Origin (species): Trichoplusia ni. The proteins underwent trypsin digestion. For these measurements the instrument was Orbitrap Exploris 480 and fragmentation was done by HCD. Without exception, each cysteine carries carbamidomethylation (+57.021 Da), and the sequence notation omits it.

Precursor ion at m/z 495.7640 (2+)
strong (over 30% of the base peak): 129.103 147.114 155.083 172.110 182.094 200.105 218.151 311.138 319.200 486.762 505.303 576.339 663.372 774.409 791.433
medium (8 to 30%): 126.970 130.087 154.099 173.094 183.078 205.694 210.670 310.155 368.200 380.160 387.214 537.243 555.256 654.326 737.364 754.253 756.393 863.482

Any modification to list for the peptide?
No, none.

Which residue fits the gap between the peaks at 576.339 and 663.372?
The spacing comes out at 87.033. That corresponds to serine (S), residue mass 87.032.

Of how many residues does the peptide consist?
10 residues long.

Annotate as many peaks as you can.
- y1 +K, 147.114
- y2 +A, 218.151
- y3 +T, 319.200
- y5 +SV, 505.303
- y6 +A, 576.339
- y7 +S, 663.372
- y8 +Q, 791.433
- b2 +QA, 200.105
- y1-H2O, 129.103
- y1-NH3, 130.087
- y8-NH3, 774.409
- y8-H2O^2, 387.214
- b2-H2O, 182.094
- b2-NH3, 183.078
- b3-H2O, 310.155
- b3-NH3, 311.138
- b6-H2O, 555.256
- b7-H2O, 654.326
- a2, 172.110
- prec-H2O^2, 486.762
- internal TA-H2O, 155.083
- internal TA, 173.094

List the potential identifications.
QAQSASVTAK - confident, 99%

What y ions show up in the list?
y1, y2, y3, y5, y6, y7 and y8.

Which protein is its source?
Endoplasmic reticulum transmembrane protein (LOC113502117, A0A7E5WF20), residues 137 to 146.

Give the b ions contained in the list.
b2.

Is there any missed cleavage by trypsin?
No site was missed.